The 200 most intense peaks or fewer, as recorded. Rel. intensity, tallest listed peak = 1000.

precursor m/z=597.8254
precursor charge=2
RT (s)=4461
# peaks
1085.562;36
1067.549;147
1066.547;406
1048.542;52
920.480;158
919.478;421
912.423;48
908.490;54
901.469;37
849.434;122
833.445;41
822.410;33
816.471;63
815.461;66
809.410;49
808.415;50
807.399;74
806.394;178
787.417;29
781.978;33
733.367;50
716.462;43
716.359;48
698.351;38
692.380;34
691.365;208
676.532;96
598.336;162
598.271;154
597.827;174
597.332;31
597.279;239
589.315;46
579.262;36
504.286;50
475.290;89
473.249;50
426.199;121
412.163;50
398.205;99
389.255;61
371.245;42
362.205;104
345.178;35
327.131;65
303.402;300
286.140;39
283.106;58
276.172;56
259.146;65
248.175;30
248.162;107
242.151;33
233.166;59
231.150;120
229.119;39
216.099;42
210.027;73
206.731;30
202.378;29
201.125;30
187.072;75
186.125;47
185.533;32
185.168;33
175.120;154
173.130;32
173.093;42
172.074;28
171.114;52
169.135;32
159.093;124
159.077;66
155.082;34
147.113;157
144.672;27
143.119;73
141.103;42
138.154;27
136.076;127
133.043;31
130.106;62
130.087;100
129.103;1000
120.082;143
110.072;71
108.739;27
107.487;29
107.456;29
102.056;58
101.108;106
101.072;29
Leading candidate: KFLDSELNTK
Posterior probability: 99%
Modified residues: none
Formula: C53H87N13O18
Theoretical neutral mass: 1193.6292 Da
Neutral mass: 1193.636 Da
Residues whose order the peaks leave open: S5-E6
Peak labels: 101.108: a1; 102.056: immonium E; 120.082: immonium F; 129.103: y1-H2O; 130.087: y1-NH3; 130.106: y1-H2O isotope; 147.113: y1; 248.162: y2; 248.175: a2; 259.146: b2-NH3; 276.172: b2; 345.178: y3-NH3; 362.205: y3; 371.245: b3-H2O; 389.255: b3; 475.290: y4; 504.286: b4; 589.315: parent-NH3++; 597.827: parent++; 691.365: y6; 806.394: y7; 807.399: y7 isotope; 833.445: b7; 901.469: y8-H2O; 919.478: y8; 920.480: y8 isotope; 1048.542: b9; 1066.547: y9; 1067.549: y9 isotope

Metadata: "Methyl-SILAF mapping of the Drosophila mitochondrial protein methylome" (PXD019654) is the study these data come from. Species sampled: Drosophila melanogaster. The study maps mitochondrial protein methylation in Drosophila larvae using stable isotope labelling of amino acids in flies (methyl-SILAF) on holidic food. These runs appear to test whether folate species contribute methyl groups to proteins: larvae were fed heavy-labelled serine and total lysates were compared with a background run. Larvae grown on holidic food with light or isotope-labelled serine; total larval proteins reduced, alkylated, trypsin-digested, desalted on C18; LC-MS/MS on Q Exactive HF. The proteins were cleaved with trypsin. Ions fragmented via HCD.